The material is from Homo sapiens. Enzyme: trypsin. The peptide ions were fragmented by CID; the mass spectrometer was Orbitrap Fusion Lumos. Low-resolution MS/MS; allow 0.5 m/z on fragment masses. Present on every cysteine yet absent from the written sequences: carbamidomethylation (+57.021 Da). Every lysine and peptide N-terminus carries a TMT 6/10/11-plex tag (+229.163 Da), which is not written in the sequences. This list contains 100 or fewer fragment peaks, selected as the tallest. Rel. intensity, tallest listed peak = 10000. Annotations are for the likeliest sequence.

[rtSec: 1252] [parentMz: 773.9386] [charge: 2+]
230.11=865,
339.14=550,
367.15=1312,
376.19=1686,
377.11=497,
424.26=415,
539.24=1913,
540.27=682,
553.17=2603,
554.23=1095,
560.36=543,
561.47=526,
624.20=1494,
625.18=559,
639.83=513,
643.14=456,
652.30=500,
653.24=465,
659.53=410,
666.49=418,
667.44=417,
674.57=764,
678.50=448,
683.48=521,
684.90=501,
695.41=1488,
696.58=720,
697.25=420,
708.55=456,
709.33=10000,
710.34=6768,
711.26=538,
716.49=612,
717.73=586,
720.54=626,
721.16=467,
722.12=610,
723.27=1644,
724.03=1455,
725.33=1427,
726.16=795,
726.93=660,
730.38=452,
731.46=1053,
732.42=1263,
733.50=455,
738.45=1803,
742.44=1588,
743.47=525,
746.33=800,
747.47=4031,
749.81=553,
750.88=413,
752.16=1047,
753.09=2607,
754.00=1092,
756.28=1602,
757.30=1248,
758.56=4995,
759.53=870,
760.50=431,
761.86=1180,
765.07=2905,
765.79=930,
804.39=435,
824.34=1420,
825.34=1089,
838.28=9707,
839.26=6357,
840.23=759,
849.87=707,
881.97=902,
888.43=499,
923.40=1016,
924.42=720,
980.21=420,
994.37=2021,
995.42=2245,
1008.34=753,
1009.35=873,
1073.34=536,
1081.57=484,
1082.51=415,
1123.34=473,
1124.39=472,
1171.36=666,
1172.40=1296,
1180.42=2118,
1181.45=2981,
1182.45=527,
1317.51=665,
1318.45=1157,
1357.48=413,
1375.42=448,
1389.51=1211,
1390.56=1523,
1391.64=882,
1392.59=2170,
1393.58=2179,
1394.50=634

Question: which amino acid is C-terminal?
Residue: lysine (K).

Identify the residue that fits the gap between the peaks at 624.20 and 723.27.
With a residue mass of 99.07, valine (V) matches the gap of 99.07.

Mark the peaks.
339.14 a1
367.15 b1
376.19 y1
377.11 y1 isotope
424.26 b2
539.24 y2
540.27 y2 isotope
553.17 b3
554.23 b3 isotope
624.20 b4
625.18 b4 isotope
652.30 y3
709.33 y4
723.27 b5
765.07 prec-18(2+)
824.34 y5
838.28 b6
839.26 b6 isotope
923.40 y6
924.42 y6 isotope
994.37 y7
1008.34 b8
1171.36 b9
1180.42 y9

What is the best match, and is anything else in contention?
HGEAVDGLYK [0.99]

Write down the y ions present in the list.
y1, y2, y3, y4, y5, y6, y7 and y9.

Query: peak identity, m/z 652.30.
The ion observed at m/z 652.30 is y3. It represents the last 3 residues (LYK), charge 1+.